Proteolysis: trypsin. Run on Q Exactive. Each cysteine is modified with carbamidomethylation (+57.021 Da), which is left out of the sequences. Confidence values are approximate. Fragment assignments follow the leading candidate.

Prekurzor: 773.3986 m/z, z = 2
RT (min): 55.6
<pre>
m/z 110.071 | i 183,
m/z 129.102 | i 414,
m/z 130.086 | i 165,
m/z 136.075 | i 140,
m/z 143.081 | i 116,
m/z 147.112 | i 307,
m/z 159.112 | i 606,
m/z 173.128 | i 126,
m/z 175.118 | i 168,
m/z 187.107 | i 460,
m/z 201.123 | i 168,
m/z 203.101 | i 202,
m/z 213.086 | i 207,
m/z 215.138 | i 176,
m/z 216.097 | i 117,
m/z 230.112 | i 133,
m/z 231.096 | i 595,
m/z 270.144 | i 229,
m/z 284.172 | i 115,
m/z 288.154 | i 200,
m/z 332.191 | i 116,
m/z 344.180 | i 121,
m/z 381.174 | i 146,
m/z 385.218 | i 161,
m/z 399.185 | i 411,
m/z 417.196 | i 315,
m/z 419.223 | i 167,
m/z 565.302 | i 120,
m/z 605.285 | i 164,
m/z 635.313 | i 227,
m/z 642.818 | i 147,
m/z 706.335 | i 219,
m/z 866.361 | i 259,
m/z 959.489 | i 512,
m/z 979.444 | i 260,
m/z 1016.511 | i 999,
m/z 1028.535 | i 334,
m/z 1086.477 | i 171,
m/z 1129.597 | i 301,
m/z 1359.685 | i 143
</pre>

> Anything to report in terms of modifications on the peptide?
None to report.

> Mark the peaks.
* 1016.511 = y9
* 159.112 = a2
* 231.096 = int(TE)
* 959.489 = y8
* 187.107 = b2
* 129.102 = y1-18
* 399.185 = b4-18
* 417.196 = b4
* 147.112 = y1
* 1129.597 = y10
* 270.144 = b3-18
* 635.313 = y5
* 213.086 = int(TE-18)
* 203.101 = int(TE-28)
* 288.154 = b3
* 110.071 = imm H
* 201.123 = int(VT)
* 130.086 = y1-17
* 385.218 = y3
* 1359.685 = y12
* 136.075 = imm Y
* 173.128 = int(VT-28)
* 344.180 = int(TEL)
* 565.302 = y10^2
* 284.172 = y2

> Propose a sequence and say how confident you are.
SVTELGPNLSYTHK
Probability correct: 0.99
Other contenders: none found

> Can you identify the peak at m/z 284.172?
m/z 284.172 = y2; the last 2 residues (HK), charge 1+.

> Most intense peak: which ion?
The peak at m/z 1016.511 is assigned to y9, which represents the last 9 residues (GPNLSYTHK), charge 1+.

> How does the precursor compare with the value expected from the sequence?
Taking 773.3990 as the calculated m/z, the error equals -0.5 ppm.